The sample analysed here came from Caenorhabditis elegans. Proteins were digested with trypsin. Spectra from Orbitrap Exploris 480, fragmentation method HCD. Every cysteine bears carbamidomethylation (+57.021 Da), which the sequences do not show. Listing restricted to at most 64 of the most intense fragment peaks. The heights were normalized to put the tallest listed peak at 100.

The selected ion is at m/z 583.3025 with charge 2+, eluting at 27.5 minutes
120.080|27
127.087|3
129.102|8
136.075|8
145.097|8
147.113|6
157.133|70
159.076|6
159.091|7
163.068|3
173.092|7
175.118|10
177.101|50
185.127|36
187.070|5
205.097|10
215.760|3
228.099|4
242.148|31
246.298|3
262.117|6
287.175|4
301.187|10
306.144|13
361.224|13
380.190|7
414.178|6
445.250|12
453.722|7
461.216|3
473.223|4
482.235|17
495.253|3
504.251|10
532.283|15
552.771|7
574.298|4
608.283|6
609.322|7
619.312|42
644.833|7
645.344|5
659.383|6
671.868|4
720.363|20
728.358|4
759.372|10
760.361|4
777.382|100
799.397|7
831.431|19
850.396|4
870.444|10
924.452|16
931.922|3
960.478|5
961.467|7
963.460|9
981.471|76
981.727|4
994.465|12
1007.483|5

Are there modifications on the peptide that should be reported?
None to report.

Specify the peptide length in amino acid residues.
Length: 12 residues.

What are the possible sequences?
ALGFGTSSGNVR - near certain, 99%

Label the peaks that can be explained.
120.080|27 [Imm-F]
127.087|3 [n/a]
129.102|8 [n/a]
136.075|8 [n/a]
145.097|8 [n/a]
147.113|6 [n/a]
157.133|70 [a2]
159.076|6 [int(GT)]
159.091|7 [n/a]
163.068|3 [n/a]
173.092|7 [n/a]
175.118|10 [y1]
177.101|50 [int(GF-28)]
185.127|36 [b2]
187.070|5 [n/a]
205.097|10 [int(GF)]
215.760|3 [n/a]
228.099|4 [n/a]
242.148|31 [b3]
246.298|3 [n/a]
262.117|6 [int(GFG)]
287.175|4 [n/a]
301.187|10 [n/a]
306.144|13 [int(FGT)]
361.224|13 [n/a]
380.190|7 [y8-18^2]
414.178|6 [n/a]
445.250|12 [y4]
453.722|7 [y9-18^2]
461.216|3 [n/a]
473.223|4 [n/a]
482.235|17 [y10-18^2]
495.253|3 [n/a]
504.251|10 [n/a]
532.283|15 [y5]
552.771|7 [n/a]
574.298|4 [prec-18^2]
608.283|6 [n/a]
609.322|7 [n/a]
619.312|42 [y6]
644.833|7 [n/a]
645.344|5 [n/a]
659.383|6 [n/a]
671.868|4 [n/a]
720.363|20 [y7]
728.358|4 [n/a]
759.372|10 [y8-18]
760.361|4 [b9-18]
777.382|100 [y8]
799.397|7 [n/a]
831.431|19 [n/a]
850.396|4 [n/a]
870.444|10 [n/a]
924.452|16 [y9]
931.922|3 [n/a]
960.478|5 [n/a]
961.467|7 [n/a]
963.460|9 [y10-18]
981.471|76 [y10]
981.727|4 [n/a]
994.465|12 [n/a]
1007.483|5 [n/a]